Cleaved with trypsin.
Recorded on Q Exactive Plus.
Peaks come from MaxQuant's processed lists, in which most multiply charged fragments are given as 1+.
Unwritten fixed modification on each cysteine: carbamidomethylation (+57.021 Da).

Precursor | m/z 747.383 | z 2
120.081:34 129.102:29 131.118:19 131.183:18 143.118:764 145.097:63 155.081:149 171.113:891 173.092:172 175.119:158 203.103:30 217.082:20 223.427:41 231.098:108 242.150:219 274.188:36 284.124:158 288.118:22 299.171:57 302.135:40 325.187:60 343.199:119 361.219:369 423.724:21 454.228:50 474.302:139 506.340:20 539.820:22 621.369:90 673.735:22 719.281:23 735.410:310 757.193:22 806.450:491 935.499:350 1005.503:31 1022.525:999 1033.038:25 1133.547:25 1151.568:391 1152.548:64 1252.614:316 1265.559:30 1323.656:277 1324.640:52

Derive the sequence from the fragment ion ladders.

Taking the precursor at m/z 747.383 with its charge of 2+, we get a neutral mass of 1492.751 Da.

y ladder, read from the C-terminal end, beginning with water plus a proton (19.018):
y1 175.119: +156.101 = R
y2 274.188: +99.069 = V
y3 361.219: +87.031 = S
y4 474.302: +113.083 = L/I
y5 621.369: +147.067 = F
y6 735.410: +114.041 = N
y7 806.450: +71.040 = A
y8 935.499: +129.049 = E
y9 1022.525: +87.026 = S
y10 1151.568: +129.043 = E
y11 1252.614: +101.046 = T
y12 1323.656: +71.042 = A
Whole peptide (MH+) minus the last y ion: 170.10 = a gap that fits A + V, or G + L/I (order open)

b ladder, starting at 1.007 for a proton, read from the N-terminus:
b2 171.113: +170.106 = a gap that fits A + V, or G + L/I (order open)
b3 242.150: +71.037 = A
b4 343.199: +101.049 = T
b? 1133.547: +790.348 = residues not identified by this step
Subtract the last b ion from the whole peptide (MH+, less water): 342.20 = residues not identified by this step

From these steps alone: (170.106 Da)ATESEANFLSVR. L stands for leucine or isoleucine, which have the same mass.

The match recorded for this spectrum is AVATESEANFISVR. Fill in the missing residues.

- AV: calculated 170.106, observed 170.106
The peptide's calculated mass is 1492.752 Da.

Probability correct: 99%
Annotated peaks: F immonium = 120.08; a2 = 143.12; int(AT-CO) = 145.10; int(AT-H2O) = 155.08; b2 = 171.11; int(AT) = 173.09; y1 = 175.12; int(TE-CO) = 203.10; int(ES) = 217.08; int(TE) = 231.10; b3 = 242.15; y2 = 274.19; int(ATE-H2O) = 284.12; int(SEA) = 288.12; int(ATE) = 302.14; b4-H2O = 325.19; b4 = 343.20; y3 = 361.22; b5-H2O = 454.23; y4 = 474.30; y5 = 621.37; y6 = 735.41; y7 = 806.45; y8 = 935.50; y9-NH3 = 1005.50; y9 = 1022.53; b11 = 1133.55; y10 = 1151.57; y11 = 1252.61; y12 = 1323.66